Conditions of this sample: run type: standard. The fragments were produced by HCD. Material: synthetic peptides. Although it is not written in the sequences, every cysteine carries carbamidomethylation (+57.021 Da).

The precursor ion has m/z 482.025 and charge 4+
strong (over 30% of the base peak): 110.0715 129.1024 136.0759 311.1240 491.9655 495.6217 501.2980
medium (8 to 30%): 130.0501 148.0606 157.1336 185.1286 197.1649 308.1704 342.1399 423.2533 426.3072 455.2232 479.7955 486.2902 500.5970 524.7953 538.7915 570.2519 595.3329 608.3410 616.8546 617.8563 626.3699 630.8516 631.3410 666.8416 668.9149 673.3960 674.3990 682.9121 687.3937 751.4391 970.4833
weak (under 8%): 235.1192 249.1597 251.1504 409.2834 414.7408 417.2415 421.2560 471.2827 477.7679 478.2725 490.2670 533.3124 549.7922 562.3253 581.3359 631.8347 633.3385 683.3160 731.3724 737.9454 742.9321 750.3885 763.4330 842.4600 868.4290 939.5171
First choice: KIALPHGQLVHGIHLYE
ID confidence: near certain
PTMs: none; Theoretical neutral mass: 1924.0683 Da; Bond coverage: 12 of 16; Residues the ladder does not order: K1-I2, A3-L4, P5-H6, G7-Q8
Ions assigned: imm(Y) = 136.0759; imm(H) = 110.0715; b_14 3+ = 501.2980; y_2 = 311.1240; b_13 2+ = 682.9121; b_12 2+ = 626.3699; y_1 = 148.0606; b_12-NH3 2+ = 617.8563; internal-IA = 185.1286; b_13-NH3 2+ = 674.3990; internal-IA-CO = 157.1336; b_14 2+ = 751.4391; b_8 2+ = 423.2533; y_13 3+ = 500.5970; b_4 = 426.3072; y_1-H2O = 130.0501; internal-HGI = 308.1704; b_9 2+ = 479.7955; y_13 2+ = 750.3885; y_11 2+ = 633.3385; internal-IH = 251.1504; b_8-NH3 2+ = 414.7408; b_4-NH3 = 409.2834; internal-PH = 235.1192; y_15 2+ = 842.4600; y_7 = 868.4290; parent-NH3 4+ = 477.7679; internal-GIHL = 421.2560; b_9-NH3 2+ = 471.2827; y_6 = 731.3724; b_14-NH3 2+ = 742.9321